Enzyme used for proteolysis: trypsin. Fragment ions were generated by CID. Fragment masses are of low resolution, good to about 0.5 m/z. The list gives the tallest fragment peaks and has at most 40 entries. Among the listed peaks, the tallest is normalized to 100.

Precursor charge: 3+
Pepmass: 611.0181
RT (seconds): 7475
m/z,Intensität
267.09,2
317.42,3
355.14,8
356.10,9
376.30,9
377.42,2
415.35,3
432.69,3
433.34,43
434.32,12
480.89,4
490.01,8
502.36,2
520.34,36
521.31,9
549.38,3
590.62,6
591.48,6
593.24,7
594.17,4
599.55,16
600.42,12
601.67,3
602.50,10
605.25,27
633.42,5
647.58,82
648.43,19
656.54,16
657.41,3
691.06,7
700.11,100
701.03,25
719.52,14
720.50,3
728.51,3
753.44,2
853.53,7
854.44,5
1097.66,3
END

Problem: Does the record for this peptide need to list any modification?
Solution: Yes. Modification list: a TMT 6/10/11-plex tag on the N-terminus and a TMT 6/10/11-plex tag on K12.

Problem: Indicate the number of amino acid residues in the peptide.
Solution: 12 residues.

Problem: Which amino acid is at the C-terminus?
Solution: Residue: lysine (K).

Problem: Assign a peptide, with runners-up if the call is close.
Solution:
#1 [+229.1629]-FVFETPFTLSGK[+229.1629] - 0.99

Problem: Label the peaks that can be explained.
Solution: y1 at 376.30; y2 at 433.34; y3 at 520.34; y4 at 633.42; y4²⁺ at 317.42; y7²⁺ at 490.01; b5 at 853.53; b7 at 1097.66; b7²⁺ at 549.38; b9²⁺ at 656.54; b10²⁺ at 700.11; y2-H2O at 415.35; y3-H2O at 502.36; y7-H2O²⁺ at 480.89; b9-H2O²⁺ at 647.58; b10-H2O²⁺ at 691.06; b11-H2O²⁺ or y11-NH3²⁺ at 719.52; y1+i at 377.42; y2+i at 434.32; y3+i at 521.31

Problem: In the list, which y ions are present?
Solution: y1, y2, y3, y4 and y7.

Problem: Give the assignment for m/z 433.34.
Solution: At m/z 433.34: y2, corresponding to the last 2 residues (GK), charge 1+.